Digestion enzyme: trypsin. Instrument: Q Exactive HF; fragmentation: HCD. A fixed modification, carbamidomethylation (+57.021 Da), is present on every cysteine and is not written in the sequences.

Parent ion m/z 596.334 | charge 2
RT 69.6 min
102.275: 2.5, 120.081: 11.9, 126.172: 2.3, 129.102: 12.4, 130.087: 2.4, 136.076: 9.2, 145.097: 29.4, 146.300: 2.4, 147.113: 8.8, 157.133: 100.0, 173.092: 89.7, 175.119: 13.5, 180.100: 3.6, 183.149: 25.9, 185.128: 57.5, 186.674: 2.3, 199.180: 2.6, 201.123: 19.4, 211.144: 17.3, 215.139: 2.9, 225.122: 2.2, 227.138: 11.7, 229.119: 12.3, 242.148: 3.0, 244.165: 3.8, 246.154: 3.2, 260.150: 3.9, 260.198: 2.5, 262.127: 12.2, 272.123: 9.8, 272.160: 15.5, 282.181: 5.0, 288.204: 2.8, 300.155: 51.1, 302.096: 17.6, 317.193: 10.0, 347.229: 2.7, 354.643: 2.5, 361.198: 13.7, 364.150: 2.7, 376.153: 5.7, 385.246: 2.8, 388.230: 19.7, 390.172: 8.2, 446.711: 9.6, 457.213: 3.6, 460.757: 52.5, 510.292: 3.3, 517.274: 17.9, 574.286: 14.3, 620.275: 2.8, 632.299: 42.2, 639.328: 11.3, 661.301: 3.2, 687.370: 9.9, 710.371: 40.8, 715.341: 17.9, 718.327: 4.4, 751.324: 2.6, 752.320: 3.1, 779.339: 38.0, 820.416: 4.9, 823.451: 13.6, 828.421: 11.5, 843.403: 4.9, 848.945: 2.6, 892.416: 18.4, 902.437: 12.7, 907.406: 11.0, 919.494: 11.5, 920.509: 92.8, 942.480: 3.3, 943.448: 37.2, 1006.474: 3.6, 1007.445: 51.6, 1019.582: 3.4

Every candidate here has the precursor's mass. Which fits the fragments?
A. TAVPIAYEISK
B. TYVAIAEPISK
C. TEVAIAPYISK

(A)

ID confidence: firm
Annotation:
y1-H2O	129.10
y1-NH3	130.09
imm(Y)	136.08
a2	145.10
y1	147.11
b2	173.09
a3	244.17
b3	272.16
internal PIA	282.18
y3	347.23
internal AYE	364.15
y8(2+)	460.76
y9(2+)	510.29
internal PIAYE	574.29
y5	639.33
internal PIAYEI	687.37
y6	710.37
y7	823.45
y8	920.51
y9	1019.58